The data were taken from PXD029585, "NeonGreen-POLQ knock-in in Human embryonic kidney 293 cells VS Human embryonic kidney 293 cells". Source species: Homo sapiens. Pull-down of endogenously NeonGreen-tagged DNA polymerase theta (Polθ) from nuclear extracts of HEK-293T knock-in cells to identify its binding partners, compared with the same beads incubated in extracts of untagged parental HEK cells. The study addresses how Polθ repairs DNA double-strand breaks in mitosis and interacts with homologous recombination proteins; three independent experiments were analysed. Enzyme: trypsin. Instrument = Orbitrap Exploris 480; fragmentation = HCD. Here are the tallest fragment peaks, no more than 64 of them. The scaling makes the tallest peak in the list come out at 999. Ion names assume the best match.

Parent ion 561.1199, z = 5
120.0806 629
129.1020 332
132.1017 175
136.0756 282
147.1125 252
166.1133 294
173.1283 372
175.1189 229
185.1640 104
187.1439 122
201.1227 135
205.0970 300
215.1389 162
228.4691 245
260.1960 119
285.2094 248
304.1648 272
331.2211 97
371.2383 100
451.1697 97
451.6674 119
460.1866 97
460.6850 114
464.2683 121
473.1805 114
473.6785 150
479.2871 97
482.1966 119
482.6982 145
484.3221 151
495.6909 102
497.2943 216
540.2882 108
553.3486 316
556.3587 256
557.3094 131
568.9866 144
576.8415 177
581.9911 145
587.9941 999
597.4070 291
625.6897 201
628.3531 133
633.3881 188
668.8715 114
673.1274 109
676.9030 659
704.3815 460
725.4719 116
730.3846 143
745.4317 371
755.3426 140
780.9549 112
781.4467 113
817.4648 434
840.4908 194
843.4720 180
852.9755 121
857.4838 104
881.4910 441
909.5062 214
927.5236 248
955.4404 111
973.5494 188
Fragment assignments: 175.1189 -> y1; 331.2211 -> y2; 166.1133 -> y2^2; 557.3094 -> y4; 628.3531 -> y5; 576.8415 -> y10^2; 633.3881 -> y11^2; 676.9030 -> y12^2; 745.4317 -> y13^2; 497.2943 -> y13^3; 780.9549 -> y14^2; 852.9755 -> y16^2; 568.9866 -> y16^3; 881.4910 -> y17^2; 587.9941 -> y17^3; 625.6897 -> y18^3; 215.1389 -> b2; 371.2383 -> b3; 484.3221 -> b4; 597.4070 -> b5; 725.4719 -> b6; 840.4908 -> b7; 927.5236 -> b8; 464.2683 -> b8^2; 781.4467 -> b23^3; 540.2882 -> y4-17; 909.5062 -> b8-18; 187.1439 -> a2; 173.1283 -> internal SL-28; 201.1227 -> internal SL
Possible sequences: {"LTRLLQDSLGGSAHSILIANIAPERR": "almost certain, 99%"}
Modified residues: none
Theoretical neutral mass: 2800.5672 Da
Error: -1.4 ppm
Explained intensity: 51%
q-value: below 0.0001
Protein: Kinesin-like protein KIF22 (KIF22, Q14807)
Location: 325-350